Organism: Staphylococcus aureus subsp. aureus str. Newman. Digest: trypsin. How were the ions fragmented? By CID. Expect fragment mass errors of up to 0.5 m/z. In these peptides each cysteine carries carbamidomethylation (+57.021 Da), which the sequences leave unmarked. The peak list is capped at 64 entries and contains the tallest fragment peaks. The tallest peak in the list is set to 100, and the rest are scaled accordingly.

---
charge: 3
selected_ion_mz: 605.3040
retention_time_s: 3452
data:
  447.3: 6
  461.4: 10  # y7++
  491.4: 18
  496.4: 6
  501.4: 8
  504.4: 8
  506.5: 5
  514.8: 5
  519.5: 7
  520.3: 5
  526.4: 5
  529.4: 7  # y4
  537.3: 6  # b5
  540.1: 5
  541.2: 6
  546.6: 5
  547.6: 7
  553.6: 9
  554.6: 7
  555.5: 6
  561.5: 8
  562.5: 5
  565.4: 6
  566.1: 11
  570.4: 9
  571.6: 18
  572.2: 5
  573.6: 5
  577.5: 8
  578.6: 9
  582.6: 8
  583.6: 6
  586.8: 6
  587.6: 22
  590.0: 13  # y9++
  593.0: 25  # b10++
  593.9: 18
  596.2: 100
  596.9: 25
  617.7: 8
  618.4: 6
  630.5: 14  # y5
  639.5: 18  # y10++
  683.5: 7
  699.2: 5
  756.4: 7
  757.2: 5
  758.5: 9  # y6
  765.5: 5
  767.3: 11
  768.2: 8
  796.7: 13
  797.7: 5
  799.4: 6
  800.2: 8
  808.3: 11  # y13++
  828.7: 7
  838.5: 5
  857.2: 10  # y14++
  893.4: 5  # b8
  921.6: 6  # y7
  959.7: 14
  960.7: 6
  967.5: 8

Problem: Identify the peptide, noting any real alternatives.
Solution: TPSNHVEQYQTFNLK[Label:13C(6)15N(2)] - high

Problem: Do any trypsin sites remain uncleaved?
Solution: None were missed.

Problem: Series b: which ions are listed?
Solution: b5, b8 and b10.